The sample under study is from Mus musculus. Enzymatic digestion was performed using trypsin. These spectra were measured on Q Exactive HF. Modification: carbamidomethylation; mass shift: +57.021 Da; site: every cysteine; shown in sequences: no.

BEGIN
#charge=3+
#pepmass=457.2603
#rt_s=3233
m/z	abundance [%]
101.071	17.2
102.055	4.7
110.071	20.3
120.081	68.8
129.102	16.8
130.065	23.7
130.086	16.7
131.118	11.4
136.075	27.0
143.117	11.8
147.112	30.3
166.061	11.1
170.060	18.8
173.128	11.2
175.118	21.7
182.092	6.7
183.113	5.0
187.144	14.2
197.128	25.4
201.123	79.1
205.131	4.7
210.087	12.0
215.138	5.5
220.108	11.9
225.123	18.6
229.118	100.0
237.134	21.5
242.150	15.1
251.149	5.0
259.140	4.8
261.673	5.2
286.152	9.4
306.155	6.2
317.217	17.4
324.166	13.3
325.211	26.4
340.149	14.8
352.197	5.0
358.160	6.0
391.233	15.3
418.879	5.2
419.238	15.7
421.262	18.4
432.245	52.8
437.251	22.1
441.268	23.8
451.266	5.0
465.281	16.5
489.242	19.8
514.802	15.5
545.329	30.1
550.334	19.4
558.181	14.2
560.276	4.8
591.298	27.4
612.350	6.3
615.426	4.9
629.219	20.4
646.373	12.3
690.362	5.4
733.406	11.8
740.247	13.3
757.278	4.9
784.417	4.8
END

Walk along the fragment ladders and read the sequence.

A neutral mass of 1368.759 Da follows from the precursor at m/z 457.2603 with charge 3+.

y series from the C-terminal end, starting value H2O + H+ (19.018):
y1 147.112: +128.094 = K
y3 317.217: +170.105 = maybe A + V, or G + L/I; order not shown
y4 432.245: +115.028 = tentatively D
y5 545.329: +113.084 = L/I
y6 646.373: +101.044 = T
y7 733.406: +87.033 = S
From the last y ion to the whole peptide (MH+): 636.36 = unidentified residues

b series, reading in from the N-terminus, initial value a proton (1.007):
b2 237.134: +236.127 = maybe H + V; order not shown
b3 324.166: +87.032 = S
b4 437.251: +113.085 = L/I
b5 550.334: +113.083 = L/I

b 550.334 plus y 733.406 differs from the neutral mass plus two protons by 87.03 = S

These singly charged ions give only part of the sequence: <gap 236.127>SLLSSTL<gap 115.028><gap 170.105>K. L is written for L/I.

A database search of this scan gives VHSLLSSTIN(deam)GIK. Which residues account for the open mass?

- VH: calculated 236.127, observed 236.127
- N(deam): calculated 115.027, observed 115.028
- GI: calculated 170.106, observed 170.105
Its calculated mass is 1368.761 Da, and the precursor gives 1368.759.

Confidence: 0.99
Fragment assignments: imm H = 110.071 | y(1)-H2O = 129.102 | y(1)-NH3 = 130.086 | y(1) = 147.112 | b(2) = 237.134 | b(3)-H2O = 306.155 | y(3) = 317.217 | b(3) = 324.166 | b(4)-H2O = 419.238 | y(4) = 432.245 | b(4) = 437.251 | HSLL internal = 451.266 | y(10)-H2O++ = 514.802 | y(5) = 545.329 | b(5) = 550.334 | y(6) = 646.373 | y(7) = 733.406